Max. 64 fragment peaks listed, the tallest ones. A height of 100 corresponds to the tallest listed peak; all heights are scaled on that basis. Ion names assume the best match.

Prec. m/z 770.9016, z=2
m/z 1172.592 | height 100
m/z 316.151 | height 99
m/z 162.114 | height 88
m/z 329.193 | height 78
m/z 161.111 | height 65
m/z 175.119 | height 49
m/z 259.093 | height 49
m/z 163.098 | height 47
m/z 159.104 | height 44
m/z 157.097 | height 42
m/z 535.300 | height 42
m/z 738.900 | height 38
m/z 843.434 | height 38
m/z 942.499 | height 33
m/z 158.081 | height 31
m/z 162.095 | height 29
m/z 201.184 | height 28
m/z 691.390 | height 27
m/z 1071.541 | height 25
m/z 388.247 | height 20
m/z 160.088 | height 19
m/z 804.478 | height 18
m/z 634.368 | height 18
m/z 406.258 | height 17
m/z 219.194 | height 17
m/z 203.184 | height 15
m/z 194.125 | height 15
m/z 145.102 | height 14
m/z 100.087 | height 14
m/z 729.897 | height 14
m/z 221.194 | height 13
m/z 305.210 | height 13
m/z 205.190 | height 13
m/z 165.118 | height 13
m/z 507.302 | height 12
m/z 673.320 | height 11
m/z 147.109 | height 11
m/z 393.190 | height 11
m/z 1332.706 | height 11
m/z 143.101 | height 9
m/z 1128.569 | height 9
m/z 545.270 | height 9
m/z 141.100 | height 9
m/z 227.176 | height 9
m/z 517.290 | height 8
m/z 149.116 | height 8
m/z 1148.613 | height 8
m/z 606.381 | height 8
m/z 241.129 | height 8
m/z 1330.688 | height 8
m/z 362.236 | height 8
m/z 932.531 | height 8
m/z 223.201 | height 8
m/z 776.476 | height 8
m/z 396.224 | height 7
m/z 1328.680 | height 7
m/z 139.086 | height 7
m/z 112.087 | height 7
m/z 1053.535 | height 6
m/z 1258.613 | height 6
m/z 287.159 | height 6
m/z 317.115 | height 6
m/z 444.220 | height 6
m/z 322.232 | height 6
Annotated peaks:
mz,ion
175.12,y1 +R
393.19,y3 +AM(+15.99)
406.26,b1 +(+304.21)-T
535.30,b2 +E
634.37,b3 +V
691.39,b4 +G
804.48,b5 +I
932.53,b6 +Q
1148.61,b8 +TD
329.19,y3-CH4SO
444.22,y4-CH4SO
673.32,y6-CH4SO
843.43,y8-CH4SO
942.50,y9-CH4SO
1071.54,y10-CH4SO
517.29,b2-H2O
507.30,a2
776.48,a5
738.90,prec-CH4SO++
112.09,R-NH3 immonium
305.21,whole tag
Suggested sequence: (+304.21)-TEVGIQTDAM(+15.99)R
How sure: almost certain
Modifications: an iTRAQ 8-plex tag on the N-terminus and oxidation on M10; Theoretical neutral mass: 1539.7870 Da; Precursor error: +1.1 ppm; Intensity explained: 33%; Bond coverage: 8 of 10; Taxon: Phaeodactylum tricornutum; Order taken from the database: T7-D8, A9-M10

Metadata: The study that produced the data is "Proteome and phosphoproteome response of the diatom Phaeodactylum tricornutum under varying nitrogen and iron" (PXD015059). This sample is of Phaeodactylum tricornutum origin. The sample: material: cells. The proteins underwent trypsin digestion. The spectra were recorded on LTQ Orbitrap Velos.